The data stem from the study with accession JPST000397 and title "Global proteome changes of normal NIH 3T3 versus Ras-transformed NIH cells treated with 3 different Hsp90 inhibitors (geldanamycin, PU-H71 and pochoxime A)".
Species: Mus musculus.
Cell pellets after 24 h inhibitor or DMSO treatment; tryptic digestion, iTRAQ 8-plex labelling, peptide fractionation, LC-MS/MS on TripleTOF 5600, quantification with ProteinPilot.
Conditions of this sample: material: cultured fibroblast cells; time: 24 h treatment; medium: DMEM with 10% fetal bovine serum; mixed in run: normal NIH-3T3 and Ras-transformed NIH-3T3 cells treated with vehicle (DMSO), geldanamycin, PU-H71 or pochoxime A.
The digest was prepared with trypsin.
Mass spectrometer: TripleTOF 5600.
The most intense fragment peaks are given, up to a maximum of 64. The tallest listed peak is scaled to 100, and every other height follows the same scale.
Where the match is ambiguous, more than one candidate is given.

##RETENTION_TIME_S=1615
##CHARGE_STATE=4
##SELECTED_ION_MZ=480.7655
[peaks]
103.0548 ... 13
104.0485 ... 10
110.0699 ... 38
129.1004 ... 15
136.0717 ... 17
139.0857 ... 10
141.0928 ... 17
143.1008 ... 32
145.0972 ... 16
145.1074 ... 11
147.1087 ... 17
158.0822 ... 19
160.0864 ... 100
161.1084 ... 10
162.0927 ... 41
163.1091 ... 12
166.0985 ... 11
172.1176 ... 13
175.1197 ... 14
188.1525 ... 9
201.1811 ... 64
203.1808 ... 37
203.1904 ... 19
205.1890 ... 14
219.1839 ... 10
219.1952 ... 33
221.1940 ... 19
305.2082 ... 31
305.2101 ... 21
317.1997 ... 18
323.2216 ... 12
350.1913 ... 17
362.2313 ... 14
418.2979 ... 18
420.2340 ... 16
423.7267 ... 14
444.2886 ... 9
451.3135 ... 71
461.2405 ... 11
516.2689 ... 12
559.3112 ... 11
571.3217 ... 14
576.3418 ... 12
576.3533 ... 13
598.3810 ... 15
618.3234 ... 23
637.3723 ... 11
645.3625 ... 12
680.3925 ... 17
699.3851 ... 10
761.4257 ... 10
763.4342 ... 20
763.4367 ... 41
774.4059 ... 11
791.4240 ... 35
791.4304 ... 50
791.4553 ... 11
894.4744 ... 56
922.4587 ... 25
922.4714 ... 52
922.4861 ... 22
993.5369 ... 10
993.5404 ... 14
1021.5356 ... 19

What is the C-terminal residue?
K (lysine).

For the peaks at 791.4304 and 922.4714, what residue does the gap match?
Gap 131.0410: methionine (M), residue mass 131.0405.

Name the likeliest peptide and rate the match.
(itraq8)-RDSQMVVDSFK(itraq8)
How sure: 0.99

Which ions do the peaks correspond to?
451.3135 (y1); 894.4744 (a5); 922.4714 (b5); 791.4304 (b4); 763.4367 (a4); 618.3234 (b8 2+); 305.2101 (intact tag); 1021.5356 (b6); 598.3810 (y2); 993.5404 (a6); 576.3418 (b2); 645.3625 (b3-H2O); 559.3112 (b2-NH3); 774.4059 (b4-NH3)

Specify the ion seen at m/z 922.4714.
Identity of m/z 922.4714: b5 - the first 5 residues (RDSQM), charge 1+.

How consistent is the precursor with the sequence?
The calculated m/z equals 480.7672; accordingly, the error equals -3.5 ppm.